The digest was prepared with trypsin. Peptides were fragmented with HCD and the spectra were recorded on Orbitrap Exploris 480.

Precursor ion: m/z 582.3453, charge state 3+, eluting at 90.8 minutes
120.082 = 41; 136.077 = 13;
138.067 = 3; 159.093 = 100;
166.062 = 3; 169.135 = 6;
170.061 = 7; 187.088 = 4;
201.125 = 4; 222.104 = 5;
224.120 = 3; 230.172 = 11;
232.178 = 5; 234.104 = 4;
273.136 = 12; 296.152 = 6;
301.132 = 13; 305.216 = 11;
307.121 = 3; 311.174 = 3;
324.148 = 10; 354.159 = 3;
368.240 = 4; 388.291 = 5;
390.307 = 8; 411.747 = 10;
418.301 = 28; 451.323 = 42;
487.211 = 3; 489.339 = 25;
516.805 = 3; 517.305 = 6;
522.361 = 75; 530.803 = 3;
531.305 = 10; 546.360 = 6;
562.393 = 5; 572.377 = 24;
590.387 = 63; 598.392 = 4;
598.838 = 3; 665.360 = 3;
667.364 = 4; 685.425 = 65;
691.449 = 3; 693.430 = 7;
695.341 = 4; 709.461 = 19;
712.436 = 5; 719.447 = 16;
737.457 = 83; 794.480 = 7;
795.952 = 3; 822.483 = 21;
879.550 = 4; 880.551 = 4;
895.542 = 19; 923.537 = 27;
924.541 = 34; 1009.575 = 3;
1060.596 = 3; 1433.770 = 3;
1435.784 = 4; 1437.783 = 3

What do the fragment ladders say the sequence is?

With a charge of 3+, the precursor at m/z 582.3453 amounts to 1744.014 Da as a neutral molecule.

y ladder as read from the C-terminus, with water plus a proton (19.018) as the base:
y1 451.323: +432.305 = K(+304.21)
y2 522.361: +71.038 = A
y3 685.425: +163.064 = Y
y4 822.483: +137.058 = H
Delta mass, final y ion to intact peptide (MH+): 922.54 = a gap that this step does not resolve

b series (read from the N-terminus; start 1.007, a proton):
b1 418.301: +417.294 = L/I with the terminal +304.21
b2 489.339: +71.038 = A
b3 590.387: +101.048 = T
b4 737.457: +147.070 = F
b5 923.537: +186.080 = W
b6 1060.596: +137.059 = H
Final b -> MH+ less water: 666.41 = a gap that this step does not resolve

[TMTpro]-LATFWHYAK[TMTpro] is the matched peptide, and its calculated mass is 1743.996 Da. Caveat: nothing in these steps tells L from I.

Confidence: 0.99
Peaks accounted for: 451.323 (y1) | 522.361 (y2) | 685.425 (y3) | 822.483 (y4) | 411.747 (y4(2+)) | 418.301 (b1) | 489.339 (b2) | 590.387 (b3) | 737.457 (b4) | 923.537 (b5) | 1060.596 (b6) | 530.803 (b6(2+)) | 572.377 (b3-18) | 719.447 (b4-18) | 390.307 (a1) | 562.393 (a3) | 709.461 (a4) | 895.542 (a5) | 273.136 (internal-HY-28) | 296.152 (internal-WH-28) | 301.132 (internal-HY) | 324.148 (internal-WH) | 487.211 (internal-WHY) | 120.082 (immonium F) | 136.077 (immonium Y) | 159.093 (immonium W) | 305.216 (whole tag)